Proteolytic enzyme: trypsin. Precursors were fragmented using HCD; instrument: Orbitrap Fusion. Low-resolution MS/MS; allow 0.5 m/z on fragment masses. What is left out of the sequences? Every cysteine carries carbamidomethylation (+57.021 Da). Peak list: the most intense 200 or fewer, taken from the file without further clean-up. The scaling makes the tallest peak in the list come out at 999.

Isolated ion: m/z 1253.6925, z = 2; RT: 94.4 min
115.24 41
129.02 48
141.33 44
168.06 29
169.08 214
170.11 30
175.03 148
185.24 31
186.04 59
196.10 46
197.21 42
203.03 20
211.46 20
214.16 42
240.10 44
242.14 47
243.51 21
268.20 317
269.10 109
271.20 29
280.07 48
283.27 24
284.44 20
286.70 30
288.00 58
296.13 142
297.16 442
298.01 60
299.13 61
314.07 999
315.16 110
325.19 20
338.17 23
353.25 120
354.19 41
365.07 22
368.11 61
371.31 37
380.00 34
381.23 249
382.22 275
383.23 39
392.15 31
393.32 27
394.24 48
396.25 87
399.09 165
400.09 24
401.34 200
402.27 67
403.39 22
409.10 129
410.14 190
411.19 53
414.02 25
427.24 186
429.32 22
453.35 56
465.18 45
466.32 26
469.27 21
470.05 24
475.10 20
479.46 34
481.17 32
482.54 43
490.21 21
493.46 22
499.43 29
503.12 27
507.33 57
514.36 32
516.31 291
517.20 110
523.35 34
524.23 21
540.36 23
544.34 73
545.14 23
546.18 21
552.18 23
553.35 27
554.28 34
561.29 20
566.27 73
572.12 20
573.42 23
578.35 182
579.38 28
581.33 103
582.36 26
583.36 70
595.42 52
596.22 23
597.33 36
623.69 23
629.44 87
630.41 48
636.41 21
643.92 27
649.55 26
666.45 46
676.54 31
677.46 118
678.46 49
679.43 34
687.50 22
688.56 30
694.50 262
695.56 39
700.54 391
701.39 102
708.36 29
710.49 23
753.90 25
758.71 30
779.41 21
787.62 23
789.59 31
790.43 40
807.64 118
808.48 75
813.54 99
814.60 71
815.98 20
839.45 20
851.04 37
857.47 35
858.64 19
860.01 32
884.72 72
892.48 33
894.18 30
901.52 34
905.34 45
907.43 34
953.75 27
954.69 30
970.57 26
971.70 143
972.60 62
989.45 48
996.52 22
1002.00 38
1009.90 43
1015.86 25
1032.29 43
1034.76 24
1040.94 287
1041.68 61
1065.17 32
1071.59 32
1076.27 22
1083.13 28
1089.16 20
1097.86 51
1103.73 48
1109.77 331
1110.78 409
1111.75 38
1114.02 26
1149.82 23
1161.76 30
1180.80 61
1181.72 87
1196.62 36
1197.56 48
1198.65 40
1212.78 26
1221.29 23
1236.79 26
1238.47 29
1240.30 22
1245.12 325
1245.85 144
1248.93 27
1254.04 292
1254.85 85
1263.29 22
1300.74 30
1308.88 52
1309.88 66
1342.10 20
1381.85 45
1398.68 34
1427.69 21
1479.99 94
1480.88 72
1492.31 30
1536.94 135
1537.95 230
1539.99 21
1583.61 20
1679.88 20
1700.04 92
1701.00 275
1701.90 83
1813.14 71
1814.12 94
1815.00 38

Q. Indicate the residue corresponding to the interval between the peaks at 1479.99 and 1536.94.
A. The observed gap, 56.95, agrees with the residue mass of glycine (G), 57.02.

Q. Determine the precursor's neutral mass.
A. 2505.370 Da, obtained as 2 × (m/z − 1.00728).

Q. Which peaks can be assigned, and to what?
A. 175.03 -> y1, 401.34 -> y3, 516.31 -> y4, 629.44 -> y5, 700.54 -> y6, 813.54 -> y7, 884.72 -> y8, 1109.77 -> y10, 1479.99 -> y14, 1536.94 -> y15, 1700.04 -> y16, 1040.94 -> y20^2+, 186.04 -> b2, 314.07 -> b3, 427.24 -> b4, 595.42 -> b6, 694.50 -> b7, 807.64 -> b8, 970.57 -> b9, 168.06 -> b2-18, 169.08 -> b2-17, 296.13 -> b3-18, 297.16 -> b3-17, 409.10 -> b4-18, 410.14 -> b4-17, 507.33 -> b5-17, 578.35 -> b6-17, 677.46 -> b7-17, 790.43 -> b8-17, 1181.72 -> b12-17, 666.45 -> a7, 1245.12 -> p-18^2+, 402.27 -> y3 M+1, 411.19 -> b4-17 M+1, 517.20 -> y4 M+1, 579.38 -> b6-17 M+1, 596.22 -> b6 M+1, 630.41 -> y5 M+1, 678.46 -> b7-17 M+1, 695.56 -> b7 M+1, 701.39 -> y6 M+1, 808.48 -> b8 M+1, 1480.88 -> y14 M+1

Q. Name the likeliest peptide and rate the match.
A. QGQIPAVIYGGNQAPQAIAIDLIR
Confidence: 99%

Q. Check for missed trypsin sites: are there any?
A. None present.

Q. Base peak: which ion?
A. m/z 314.07 is identified as b3, representing the first 3 residues (QGQ), charge 1+.

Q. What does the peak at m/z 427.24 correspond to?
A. The peak at m/z 427.24 belongs to b4, i.e. the first 4 residues (QGQI), charge 1+.